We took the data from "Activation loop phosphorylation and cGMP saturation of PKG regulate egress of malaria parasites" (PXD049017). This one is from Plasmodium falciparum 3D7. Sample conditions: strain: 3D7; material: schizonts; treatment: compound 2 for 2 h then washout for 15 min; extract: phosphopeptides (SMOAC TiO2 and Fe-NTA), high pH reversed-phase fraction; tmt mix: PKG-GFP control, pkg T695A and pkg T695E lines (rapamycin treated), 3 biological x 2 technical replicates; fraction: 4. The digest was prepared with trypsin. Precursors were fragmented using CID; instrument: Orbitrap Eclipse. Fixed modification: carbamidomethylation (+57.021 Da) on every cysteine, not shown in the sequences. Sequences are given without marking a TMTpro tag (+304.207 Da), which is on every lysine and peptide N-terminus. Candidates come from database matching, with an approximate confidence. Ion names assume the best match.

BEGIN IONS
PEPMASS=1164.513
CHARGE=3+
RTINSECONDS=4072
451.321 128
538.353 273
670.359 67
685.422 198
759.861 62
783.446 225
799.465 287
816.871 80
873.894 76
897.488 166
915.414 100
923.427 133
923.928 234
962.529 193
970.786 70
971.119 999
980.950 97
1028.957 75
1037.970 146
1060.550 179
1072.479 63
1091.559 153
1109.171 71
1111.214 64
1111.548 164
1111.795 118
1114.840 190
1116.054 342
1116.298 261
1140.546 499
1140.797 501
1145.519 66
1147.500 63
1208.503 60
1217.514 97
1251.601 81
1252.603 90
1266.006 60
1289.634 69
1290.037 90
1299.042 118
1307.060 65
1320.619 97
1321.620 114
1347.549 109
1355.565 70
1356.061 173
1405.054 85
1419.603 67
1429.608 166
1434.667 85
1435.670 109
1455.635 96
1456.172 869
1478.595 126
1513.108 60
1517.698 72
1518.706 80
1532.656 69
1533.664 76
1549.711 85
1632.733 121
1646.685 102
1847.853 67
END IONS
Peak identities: y1 451.32, y2 538.35, y3 685.42, y4 799.47, y5 962.53, y7 1251.60, y9 1532.66, y10 1646.69, b3 670.36, b4 783.45, b5 897.49, b6 1060.55, b10 1517.70, b11 1632.73, b11^2 816.87, b12^2 873.89, b13^2 923.43, y8-H3PO4 1320.62, y9-H3PO4 1434.67, b15-NH3^2 1028.96, b13^2 isotope 923.93, y7 isotope 1252.60, y8-H3PO4 isotope 1321.62, y9-H3PO4 isotope 1435.67, b10 isotope 1518.71, y9 isotope 1533.66
Assignment: HNNINYNNNDDNVNNS(ph)CEYNFSK
Chance of being right: 0.99
Chemical formula: C130[13C]14H214N39[15N]4O54PS
Explained intensity: 34%
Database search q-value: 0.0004
Protein match: Transporter, putative (PF3D7_0209600, O96181)
Location: 225-247
Taxon: Plasmodium falciparum
Stretches of unproven order: H1-N3, N7-D10, N15-S16, C17-E18